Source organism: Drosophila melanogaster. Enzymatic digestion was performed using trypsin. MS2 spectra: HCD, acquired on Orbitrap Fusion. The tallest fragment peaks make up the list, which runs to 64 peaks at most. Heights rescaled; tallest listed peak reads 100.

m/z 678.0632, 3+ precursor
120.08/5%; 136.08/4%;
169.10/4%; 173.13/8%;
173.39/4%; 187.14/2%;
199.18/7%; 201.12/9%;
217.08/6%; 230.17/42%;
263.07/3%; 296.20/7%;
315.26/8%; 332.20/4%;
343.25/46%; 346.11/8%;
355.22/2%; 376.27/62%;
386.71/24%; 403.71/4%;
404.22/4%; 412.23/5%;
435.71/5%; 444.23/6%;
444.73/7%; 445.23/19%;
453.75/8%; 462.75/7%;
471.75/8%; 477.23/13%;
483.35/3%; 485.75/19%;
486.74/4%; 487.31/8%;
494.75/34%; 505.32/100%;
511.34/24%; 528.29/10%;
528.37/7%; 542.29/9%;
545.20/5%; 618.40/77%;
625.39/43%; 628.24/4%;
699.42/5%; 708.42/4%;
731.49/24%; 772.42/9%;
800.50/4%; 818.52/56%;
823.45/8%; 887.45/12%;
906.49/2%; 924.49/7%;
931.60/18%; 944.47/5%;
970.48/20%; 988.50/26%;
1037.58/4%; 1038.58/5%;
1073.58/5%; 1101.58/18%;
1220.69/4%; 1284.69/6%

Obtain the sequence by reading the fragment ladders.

The precursor sits at m/z 678.0632 with charge 3+, so the neutral mass is 2031.168 Da.

Series: y; read from: C-terminus; start: water plus a proton (19.018):
y1 376.27: +357.25 = K(+229.16)
y2 505.32: +129.05 = E
y3 618.40: +113.08 = L/I
y4 731.49: +113.09 = L/I
y5 818.52: +87.03 = S
y6 931.60: +113.08 = L/I
How far from the last y ion to MH+? 1100.58 = a gap, left open

In the b series, reading runs from the N-terminus and begins at a proton (1.007):
b1 343.25: +342.24 = L/I with the terminal +229.16
b3 511.34: +168.09 = possibly A + P
b4 625.39: +114.05 = N
b5 772.42: +147.03 = M(+15.99)
b6 887.45: +115.03 = D
b7 988.50: +101.05 = T
b8 1101.58: +113.08 = L/I

Putting the steps together: (tmt)-L(168.09 Da)NM(ox)DTLLSLLEK(tmt). This is not a full sequence. L is written for L/I.

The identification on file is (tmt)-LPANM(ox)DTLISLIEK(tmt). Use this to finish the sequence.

168.09: PA, 168.090 by calculation
Whole peptide: calculated 2031.169 Da, measured 2031.168.

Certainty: firm
Identified fragments: 376.27 y1 | 505.32 y2 | 618.40 y3 | 731.49 y4 | 818.52 y5 | 931.60 y6 | 343.25 b1 | 511.34 b3 | 625.39 b4 | 772.42 b5 | 887.45 b6 | 988.50 b7 | 1101.58 b8 | 487.31 y2-18 | 800.50 y5-18 | 708.42 b5-64 | 823.45 b6-64 | 924.49 b7-64 | 970.48 b7-18 | 1037.58 b8-64 | 315.26 a1 | 483.35 a3 | 1073.58 a8 | 169.10 int PA | 173.13 int IS-28 | 201.12 int IS | 217.08 int DT | 263.07 int M(ox)D | 545.20 int PANM(ox)D | 230.17 whole tag | 1038.58 b8-64 13C